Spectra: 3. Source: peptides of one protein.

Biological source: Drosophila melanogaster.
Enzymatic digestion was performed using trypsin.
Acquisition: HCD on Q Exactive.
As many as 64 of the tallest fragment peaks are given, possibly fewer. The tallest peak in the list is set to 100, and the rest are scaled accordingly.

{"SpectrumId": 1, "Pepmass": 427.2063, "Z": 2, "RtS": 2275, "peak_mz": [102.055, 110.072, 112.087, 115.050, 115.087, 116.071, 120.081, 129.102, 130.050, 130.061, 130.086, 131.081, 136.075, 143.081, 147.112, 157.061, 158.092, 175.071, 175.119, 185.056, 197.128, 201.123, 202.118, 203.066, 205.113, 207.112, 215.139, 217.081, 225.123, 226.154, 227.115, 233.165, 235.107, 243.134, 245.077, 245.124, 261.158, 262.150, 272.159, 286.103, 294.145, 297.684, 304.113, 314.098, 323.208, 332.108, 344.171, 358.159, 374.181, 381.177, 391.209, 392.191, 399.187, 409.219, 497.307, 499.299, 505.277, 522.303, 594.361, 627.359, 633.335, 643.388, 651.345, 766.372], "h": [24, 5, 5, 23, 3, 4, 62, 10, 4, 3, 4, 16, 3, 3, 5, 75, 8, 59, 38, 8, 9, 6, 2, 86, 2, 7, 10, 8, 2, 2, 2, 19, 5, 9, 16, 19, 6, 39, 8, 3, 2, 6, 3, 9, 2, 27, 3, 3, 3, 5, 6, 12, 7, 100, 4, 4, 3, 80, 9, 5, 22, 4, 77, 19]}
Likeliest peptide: SDELFSR
Posterior probability: 99%
Peak annotations: 175.119 = y1, 262.150 = y2, 409.219 = y3, 522.303 = y4, 651.345 = y5, 766.372 = y6, 203.066 = b2, 332.108 = b3, 158.092 = y1-NH3, 245.124 = y2-NH3, 391.209 = y3-H2O, 392.191 = y3-NH3, 505.277 = y4-NH3, 633.335 = y5-H2O, 185.056 = b2-H2O, 314.098 = b3-H2O, 175.071 = a2, 304.113 = a3, 207.112 = internal FS-CO, 215.139 = internal EL-CO, 217.081 = internal DE-CO, 225.123 = internal EL-H2O, 233.165 = internal LF-CO, 235.107 = internal FS, 243.134 = internal EL, 245.077 = internal DE, 261.158 = internal LF, 358.159 = internal DEL, 102.055 = imm(E), 112.087 = imm(R-NH3), 120.081 = imm(F)

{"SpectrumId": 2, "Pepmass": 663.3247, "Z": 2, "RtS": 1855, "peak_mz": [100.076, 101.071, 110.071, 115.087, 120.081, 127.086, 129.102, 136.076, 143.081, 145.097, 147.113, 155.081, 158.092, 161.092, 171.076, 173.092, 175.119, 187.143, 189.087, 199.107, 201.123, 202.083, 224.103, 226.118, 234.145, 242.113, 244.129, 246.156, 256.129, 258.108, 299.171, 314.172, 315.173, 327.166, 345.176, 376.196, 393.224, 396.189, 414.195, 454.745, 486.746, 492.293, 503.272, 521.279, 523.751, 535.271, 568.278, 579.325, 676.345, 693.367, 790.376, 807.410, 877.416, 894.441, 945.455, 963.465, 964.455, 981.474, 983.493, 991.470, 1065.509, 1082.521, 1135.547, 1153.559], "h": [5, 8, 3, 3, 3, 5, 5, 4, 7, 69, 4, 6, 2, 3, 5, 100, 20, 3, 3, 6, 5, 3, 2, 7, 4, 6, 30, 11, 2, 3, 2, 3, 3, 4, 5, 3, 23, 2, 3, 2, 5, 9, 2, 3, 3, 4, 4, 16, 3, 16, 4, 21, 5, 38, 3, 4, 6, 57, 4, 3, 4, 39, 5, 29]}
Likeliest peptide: TAATSSNNSVFAR
Posterior probability: 99%
Peak annotations: 175.119 = y1, 246.156 = y2, 393.224 = y3, 492.293 = y4, 579.325 = y5, 693.367 = y6, 807.410 = y7, 894.441 = y8, 981.474 = y9, 1082.521 = y10, 1153.559 = y11, 173.092 = b2, 244.129 = b3, 345.176 = b4, 158.092 = y1-NH3, 376.196 = y3-NH3, 676.345 = y6-NH3, 790.376 = y7-NH3, 877.416 = y8-NH3, 963.465 = y9-H2O, 964.455 = y9-NH3, 1135.547 = y11-H2O, 568.278 = y11-H2O²⁺, 155.081 = b2-H2O, 226.118 = b3-H2O, 327.166 = b4-H2O, 414.195 = b5-H2O, 145.097 = a2, 115.087 = internal AA-CO, 143.081 = internal AA, 161.092 = internal TS-CO, 171.076 = internal TS-H2O, 189.087 = internal TS, 202.083 = internal SN, 120.081 = imm(F)

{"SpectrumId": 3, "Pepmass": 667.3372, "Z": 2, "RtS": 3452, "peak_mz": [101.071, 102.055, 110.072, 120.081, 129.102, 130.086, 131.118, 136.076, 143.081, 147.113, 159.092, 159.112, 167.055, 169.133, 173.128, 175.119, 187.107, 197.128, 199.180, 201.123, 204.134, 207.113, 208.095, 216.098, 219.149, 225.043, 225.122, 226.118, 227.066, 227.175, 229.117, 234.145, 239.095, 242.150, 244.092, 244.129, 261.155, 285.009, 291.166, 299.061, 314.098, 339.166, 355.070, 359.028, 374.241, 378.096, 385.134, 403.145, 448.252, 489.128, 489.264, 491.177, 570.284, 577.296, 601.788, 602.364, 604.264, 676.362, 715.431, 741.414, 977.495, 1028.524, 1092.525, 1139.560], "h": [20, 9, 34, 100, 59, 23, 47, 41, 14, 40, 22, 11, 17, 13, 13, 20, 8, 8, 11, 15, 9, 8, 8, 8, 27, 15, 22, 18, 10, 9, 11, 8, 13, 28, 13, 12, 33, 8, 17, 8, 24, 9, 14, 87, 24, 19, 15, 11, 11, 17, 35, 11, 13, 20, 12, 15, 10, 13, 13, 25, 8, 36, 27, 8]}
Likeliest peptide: IQDDM[Oxidation]LLDLNK
Posterior probability: 99%
Peak annotations: 147.113 = y1, 261.155 = y2, 374.241 = y3, 489.264 = y4, 715.431 = y6, 977.495 = y8, 1092.525 = y9, 242.150 = b2, 129.102 = y1-H2O, 130.086 = y1-NH3, 244.129 = y2-NH3, 1028.524 = y9-CH4SO, 601.788 = y10-H2O²⁺, 225.122 = b2-NH3, 339.166 = b3-H2O, 378.096 = internal DDM[Oxidation], 491.177 = internal DDM[Oxidation]L, 101.071 = imm(Q)

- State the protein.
  LD36945p (Dmel\CG16812, Q9VK18).

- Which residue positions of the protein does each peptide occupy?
  IQDDMLLDLNK (35-45), TAATSSNNSVFAR (192-204), SDELFSR (378-384).

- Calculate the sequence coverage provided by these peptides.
  Residue count: 31 covered of 455 total (7%).